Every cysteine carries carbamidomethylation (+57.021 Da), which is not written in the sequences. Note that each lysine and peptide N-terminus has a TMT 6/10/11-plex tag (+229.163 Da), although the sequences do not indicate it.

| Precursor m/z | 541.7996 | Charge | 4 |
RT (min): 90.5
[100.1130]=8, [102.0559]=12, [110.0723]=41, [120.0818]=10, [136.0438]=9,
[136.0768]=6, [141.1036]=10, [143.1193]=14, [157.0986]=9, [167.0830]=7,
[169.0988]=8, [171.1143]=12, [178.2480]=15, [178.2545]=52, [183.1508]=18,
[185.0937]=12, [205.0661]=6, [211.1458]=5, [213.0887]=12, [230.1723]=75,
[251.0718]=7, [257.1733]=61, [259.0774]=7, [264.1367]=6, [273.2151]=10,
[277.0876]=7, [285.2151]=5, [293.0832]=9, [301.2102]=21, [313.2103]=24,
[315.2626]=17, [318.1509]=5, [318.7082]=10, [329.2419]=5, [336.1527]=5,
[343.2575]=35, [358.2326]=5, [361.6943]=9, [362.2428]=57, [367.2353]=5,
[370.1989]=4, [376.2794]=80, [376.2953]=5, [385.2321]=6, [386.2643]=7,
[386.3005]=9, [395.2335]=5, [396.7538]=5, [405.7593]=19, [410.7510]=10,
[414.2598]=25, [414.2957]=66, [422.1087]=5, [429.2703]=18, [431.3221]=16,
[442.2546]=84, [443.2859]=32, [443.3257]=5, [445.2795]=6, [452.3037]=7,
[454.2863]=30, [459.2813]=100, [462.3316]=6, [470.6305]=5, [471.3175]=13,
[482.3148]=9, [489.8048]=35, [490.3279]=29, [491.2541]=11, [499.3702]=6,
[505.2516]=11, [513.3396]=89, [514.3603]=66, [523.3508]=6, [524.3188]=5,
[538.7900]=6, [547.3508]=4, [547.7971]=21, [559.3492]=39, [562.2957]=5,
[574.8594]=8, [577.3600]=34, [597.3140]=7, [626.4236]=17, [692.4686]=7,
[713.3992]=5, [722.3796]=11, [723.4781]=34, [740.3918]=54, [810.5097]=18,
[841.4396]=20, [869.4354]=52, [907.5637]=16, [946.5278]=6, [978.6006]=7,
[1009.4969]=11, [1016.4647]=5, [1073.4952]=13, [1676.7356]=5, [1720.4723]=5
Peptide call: IFSM[Dioxidation]EM[Oxidation]GIAPSPIHK (90%)
Calculated mass: 2163.1474 Da | Share of listed intensity explained: 57% | Backbone bonds with an ion: 14 of 14 | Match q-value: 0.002
Annotated peaks:
102.0559	E immonium
110.0723	H immonium
120.0818	F immonium
141.1036	internal AP-CO
143.1193	internal GI-CO
157.0986	internal PS-CO
167.0830	internal PS-H2O
169.0988	internal AP
171.1143	internal GI
183.1508	internal PI-CO
185.0937	internal PS
205.0661	internal M[Oxidation]G
211.1458	internal PI
230.1723	intact tag
251.0718	internal SM[Dioxidation]
257.1733	y2++
259.0774	internal EM[Oxidation]-H2O
277.0876	internal EM[Oxidation]
293.0832	internal M[Dioxidation]E
315.2626	a1+
318.1509	internal M[Oxidation]GI
343.2575	b1+
362.2428	y4++
376.2794	y1+
395.2335	internal PSPI
396.7538	y5-H2O++
405.7593	y5++
445.2795	y6-H2O++
454.2863	y6++
462.3316	a2+
489.8048	y7++
490.3279	b2+
513.3396	y2+
559.3492	b3-H2O+
574.8594	y9++
577.3600	b3+
626.4236	y3+
722.3796	b4-H2O+
723.4781	y4+
740.3918	b4+
810.5097	y5+
841.4396	a5+
869.4354	b5+
907.5637	y6+
978.6006	y7+
1009.4969	b7-CH4SO+
1016.4647	b6+
1073.4952	b7+

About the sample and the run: The sample material stems from Desulfitobacterium hafniense DCB-2. Conditions of this sample: strain: DCB-2; material: cells; extract: OFF-Gel peptide fraction; fraction: 09. Proteins were cut into peptides with trypsin. Spectra were recorded on Orbitrap Fusion Lumos using HCD fragmentation.